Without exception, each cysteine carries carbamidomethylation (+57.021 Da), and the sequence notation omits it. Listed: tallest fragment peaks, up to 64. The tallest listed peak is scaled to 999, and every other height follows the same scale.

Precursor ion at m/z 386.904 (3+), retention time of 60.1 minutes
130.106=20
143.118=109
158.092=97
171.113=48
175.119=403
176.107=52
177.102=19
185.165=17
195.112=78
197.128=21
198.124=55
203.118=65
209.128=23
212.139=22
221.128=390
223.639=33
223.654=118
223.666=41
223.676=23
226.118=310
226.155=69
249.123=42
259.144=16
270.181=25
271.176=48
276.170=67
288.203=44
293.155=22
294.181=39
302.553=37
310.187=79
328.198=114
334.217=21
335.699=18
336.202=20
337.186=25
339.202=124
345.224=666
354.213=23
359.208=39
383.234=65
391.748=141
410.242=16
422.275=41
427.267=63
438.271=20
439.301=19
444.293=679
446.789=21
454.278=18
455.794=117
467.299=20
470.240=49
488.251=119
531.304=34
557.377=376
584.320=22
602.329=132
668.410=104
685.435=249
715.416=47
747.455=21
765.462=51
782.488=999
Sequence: TFKPQIVGLR
Reliability: 0.99
Monoisotopic mass: 1157.6921 Da
Intensity explained: 84%
Protein: 1-deoxy-D-xylulose-5-phosphate reductoisomerase (KK1_043698, A0A151QY97)
Location: 125-134
Organism: Cajanus cajan
Marked peaks: 175.119: y1, 288.203: y2, 345.224: y3, 444.293: y4, 557.377: y5, 685.435: y6, 782.488: y7, 391.748: y7²⁺, 455.794: y8²⁺, 249.123: b2, 602.329: b5, 715.416: b6, 158.092: y1-NH3, 271.176: y2-NH3, 328.198: y3-NH3, 427.267: y4-NH3, 668.410: y6-NH3, 765.462: y7-NH3, 383.234: y7-NH3²⁺, 359.208: b3-H2O, 584.320: b5-H2O, 293.155: b5-NH3²⁺, 221.128: a2, 143.118: int GL-CO, 171.113: int GL, 198.124: int PQ-CO, 226.118: int PQ, 226.155: int KP, 270.181: int IVG, 276.170: int FK, 339.202: int PQI, 354.213: int KPQ, 438.271: int PQIV, 467.299: int KPQI

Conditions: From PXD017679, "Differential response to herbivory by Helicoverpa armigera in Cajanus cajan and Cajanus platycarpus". Organism: Cajanus cajan. Experimental condition: material: leaf. The proteins underwent trypsin digestion. Recorded on Q Exactive HF.